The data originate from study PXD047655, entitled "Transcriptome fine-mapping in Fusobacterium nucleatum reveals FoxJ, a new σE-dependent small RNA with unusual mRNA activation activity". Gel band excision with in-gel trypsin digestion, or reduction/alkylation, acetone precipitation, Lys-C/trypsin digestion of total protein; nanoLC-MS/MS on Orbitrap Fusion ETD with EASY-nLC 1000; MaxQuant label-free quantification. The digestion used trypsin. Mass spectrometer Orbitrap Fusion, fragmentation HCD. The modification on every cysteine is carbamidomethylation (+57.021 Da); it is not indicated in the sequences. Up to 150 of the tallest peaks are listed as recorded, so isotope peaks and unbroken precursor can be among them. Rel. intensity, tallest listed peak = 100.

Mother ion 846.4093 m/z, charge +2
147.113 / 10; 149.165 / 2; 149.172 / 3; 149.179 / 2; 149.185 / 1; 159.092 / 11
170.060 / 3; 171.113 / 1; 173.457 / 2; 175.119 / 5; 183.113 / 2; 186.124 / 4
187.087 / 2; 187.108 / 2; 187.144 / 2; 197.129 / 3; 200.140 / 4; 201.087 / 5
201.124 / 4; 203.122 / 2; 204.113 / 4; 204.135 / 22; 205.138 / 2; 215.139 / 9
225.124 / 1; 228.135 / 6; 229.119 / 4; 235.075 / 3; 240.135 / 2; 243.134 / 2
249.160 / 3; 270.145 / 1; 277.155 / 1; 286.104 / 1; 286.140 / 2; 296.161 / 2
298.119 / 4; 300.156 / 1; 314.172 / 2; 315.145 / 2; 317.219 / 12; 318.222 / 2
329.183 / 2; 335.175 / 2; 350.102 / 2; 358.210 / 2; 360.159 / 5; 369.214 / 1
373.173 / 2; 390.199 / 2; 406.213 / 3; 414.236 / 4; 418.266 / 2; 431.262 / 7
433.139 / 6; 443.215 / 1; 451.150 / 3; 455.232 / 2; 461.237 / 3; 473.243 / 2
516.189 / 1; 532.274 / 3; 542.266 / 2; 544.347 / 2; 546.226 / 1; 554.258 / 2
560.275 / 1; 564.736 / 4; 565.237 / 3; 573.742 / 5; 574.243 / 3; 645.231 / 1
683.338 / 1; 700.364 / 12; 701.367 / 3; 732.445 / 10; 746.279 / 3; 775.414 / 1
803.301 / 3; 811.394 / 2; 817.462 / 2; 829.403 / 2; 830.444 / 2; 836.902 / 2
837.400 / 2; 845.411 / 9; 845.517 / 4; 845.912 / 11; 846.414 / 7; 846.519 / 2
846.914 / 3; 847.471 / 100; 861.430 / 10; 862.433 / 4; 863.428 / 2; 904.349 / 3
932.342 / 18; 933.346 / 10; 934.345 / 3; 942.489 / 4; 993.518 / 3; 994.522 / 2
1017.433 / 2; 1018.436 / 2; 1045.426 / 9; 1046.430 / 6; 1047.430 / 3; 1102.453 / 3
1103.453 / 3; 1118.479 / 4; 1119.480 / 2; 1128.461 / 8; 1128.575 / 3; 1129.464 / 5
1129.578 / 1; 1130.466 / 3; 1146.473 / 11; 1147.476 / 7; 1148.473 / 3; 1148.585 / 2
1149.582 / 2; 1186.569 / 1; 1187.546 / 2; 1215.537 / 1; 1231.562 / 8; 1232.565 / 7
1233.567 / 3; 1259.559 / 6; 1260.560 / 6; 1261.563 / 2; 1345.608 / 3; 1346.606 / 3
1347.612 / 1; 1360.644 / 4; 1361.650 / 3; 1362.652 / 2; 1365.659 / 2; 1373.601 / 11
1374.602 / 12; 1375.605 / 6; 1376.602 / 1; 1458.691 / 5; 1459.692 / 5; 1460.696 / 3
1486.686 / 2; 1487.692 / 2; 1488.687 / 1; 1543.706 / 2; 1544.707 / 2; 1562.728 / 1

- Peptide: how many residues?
  15 residues long.

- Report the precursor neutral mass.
  Evaluating 2 × (m/z − 1.00728) gives 1690.804 Da.

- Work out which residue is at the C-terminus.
  K (lysine).

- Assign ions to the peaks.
  y1	147.11
W immonium	159.09
b2	235.08
b3-CH4SO	286.10
b3	350.10
y3-NH3	373.17
y3	390.20
b4-H2O	433.14
b4	451.15
y4	461.24
y5	532.27
b5-H2O	546.23
y7-NH3	683.34
y7	700.36
y7 isotope	701.37
y8-H2O	811.39
y8	829.40
y9	942.49
y10	1128.58
y10 isotope	1129.58
b11	1231.56
b11 isotope	1232.57
b11 2nd isotope	1233.57

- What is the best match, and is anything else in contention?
  M[+15.9949]SDTIWLEPAAANEK
Probability correct: 90%
Could also be: n/a

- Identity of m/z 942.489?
  The m/z 942.489 peak is y9, meaning the last 9 residues (LEPAAANEK), charge 1+.

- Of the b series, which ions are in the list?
  b2, b3, b4 and b11.

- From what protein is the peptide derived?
  Complement resistance protein TraT (HMPREF0397_0203, D5RAG8), residues 39 to 53.

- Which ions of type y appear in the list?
  y1, y3, y4, y5, y7, y8, y9 and y10.